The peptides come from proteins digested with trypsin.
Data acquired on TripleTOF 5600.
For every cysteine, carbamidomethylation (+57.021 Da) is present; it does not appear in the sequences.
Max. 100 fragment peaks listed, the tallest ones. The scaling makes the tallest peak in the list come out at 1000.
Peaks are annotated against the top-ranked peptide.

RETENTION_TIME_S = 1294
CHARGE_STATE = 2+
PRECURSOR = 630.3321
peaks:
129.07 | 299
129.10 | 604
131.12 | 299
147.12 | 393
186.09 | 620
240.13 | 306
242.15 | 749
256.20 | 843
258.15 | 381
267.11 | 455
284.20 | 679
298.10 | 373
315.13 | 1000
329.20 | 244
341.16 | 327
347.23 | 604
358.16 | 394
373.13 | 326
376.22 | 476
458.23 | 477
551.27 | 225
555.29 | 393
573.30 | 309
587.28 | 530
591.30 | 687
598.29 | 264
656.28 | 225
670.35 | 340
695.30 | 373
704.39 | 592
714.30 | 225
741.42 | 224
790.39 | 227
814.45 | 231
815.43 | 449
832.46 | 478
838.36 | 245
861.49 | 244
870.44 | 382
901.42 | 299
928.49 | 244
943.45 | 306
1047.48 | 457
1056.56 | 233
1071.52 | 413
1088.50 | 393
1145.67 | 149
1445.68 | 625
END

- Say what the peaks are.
  129.10 is y1-H2O, 186.09 is b2, 258.15 is y2-NH3, 298.10 is b3-NH3, 315.13 is b3, 376.22 is y3, 573.30 is y10(2+), 591.30 is y5, 704.39 is y6, 814.45 is y7-H2O, 815.43 is y7-NH3, 832.46 is y7, 928.49 is y8-NH3, 1056.56 is y9-H2O

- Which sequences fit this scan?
  NAELQISQTQK
Posterior probability: 99%

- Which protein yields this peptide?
  Dynein regulatory complex protein 9 (Iqcg, Q80W32), residues 251 to 261.

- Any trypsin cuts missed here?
  Count: 0.